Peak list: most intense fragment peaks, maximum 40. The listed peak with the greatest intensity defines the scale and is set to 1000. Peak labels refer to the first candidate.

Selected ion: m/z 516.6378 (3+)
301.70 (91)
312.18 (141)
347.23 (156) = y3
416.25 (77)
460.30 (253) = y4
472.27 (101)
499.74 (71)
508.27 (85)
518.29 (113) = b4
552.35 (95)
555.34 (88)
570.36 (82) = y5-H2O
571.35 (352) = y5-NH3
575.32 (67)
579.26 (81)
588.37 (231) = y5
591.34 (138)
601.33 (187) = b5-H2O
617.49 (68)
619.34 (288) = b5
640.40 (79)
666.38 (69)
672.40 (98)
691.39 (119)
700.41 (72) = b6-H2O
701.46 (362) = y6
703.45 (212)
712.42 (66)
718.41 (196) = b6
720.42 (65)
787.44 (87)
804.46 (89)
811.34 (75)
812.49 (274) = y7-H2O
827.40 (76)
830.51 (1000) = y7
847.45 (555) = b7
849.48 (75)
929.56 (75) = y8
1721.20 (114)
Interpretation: KFLETVELQISLK (99%)
Mods: none | Molecular formula: C72H122N16O21 | Matched intensity: 64% | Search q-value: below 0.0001 | Organism: Homo sapiens | Neutral mass: 1546.892 Da | Residues whose order the peaks leave open: K1-E4, S11-K13

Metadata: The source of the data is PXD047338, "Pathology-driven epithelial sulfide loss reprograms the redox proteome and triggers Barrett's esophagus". Sampled organism(s): Homo sapiens. Biopsies lysed in HEN buffer with NBF-Cl; persulfidated proteins enriched (dimedone-based switch) or total proteome after methanol/chloroform precipitation; trypsin digestion, HLB desalting; nanoLC C18 gradient, timsTOF Pro 2 PASEF DDA; PEAKS Online. Experimental condition: material: esophageal biopsy. enzyme=trypsin. Instrument | timsTOF Pro 2.